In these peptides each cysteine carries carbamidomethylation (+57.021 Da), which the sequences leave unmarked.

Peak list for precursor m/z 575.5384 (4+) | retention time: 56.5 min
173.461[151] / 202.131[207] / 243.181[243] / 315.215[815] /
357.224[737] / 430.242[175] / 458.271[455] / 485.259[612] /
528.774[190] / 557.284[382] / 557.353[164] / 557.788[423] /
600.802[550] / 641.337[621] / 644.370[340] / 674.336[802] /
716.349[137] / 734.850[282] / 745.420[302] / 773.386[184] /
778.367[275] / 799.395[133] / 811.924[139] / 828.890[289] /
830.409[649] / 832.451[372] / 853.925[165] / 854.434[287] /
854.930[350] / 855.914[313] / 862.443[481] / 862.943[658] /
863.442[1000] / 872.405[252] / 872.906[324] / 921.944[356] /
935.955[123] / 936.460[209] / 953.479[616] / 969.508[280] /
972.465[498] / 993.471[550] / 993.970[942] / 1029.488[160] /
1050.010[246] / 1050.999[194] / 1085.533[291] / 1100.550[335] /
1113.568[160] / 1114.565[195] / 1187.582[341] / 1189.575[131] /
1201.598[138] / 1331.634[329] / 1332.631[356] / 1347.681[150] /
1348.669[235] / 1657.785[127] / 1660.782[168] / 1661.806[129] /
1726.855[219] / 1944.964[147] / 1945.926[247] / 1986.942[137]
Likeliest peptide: KPNTVSTSHSGSFTPNNPDLAK [0.99]
PTMs: none
Molecular formula: C98H155N29O35
Theoretical neutral mass: 2298.1240 Da
Precursor error: +0.2 ppm
Matched intensity: 73%
Source protein: Rap1 GTPase-activating protein 1 (Rap1gap, A2ALS5)
Neutral mass: 2298.124 Da
Stretches of unproven order: K1-P2, T14-P15, N17-P18
Fragment matches: 202.13 [z2], 243.18 [c2], 315.22 [z3], 357.22 [c3], 430.24 [z4], 458.27 [c4], 485.26 [c9++], 528.77 [c10++], 557.28 [c11++], 557.79 [c11++ 13C], 600.80 [c12++], 641.34 [z6], 644.37 [c6], 674.34 [c13++], 734.85 [z14++], 745.42 [c7], 773.39 [c15++], 778.37 [z15++], 828.89 [z16++], 830.41 [c16++], 832.45 [c8], 872.41 [z17++], 872.91 [z17++ 13C], 921.94 [z18++], 935.96 [c18++], 936.46 [c18++ 13C], 953.48 [z9], 969.51 [c9], 972.47 [z19++], 993.47 [c19++], 993.97 [c19++ 13C], 1029.49 [z20++], 1050.01 [c20++], 1085.53 [c21++], 1100.55 [z10], 1113.57 [c11], 1114.57 [c11 13C], 1187.58 [z11], 1331.63 [z13], 1332.63 [z13 13C], 1657.79 [z16+H]

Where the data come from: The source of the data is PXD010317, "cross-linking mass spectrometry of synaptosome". The sample was obtained from Mus musculus. enzyme=trypsin. Run on LTQ Orbitrap Elite, fragmented with ETD.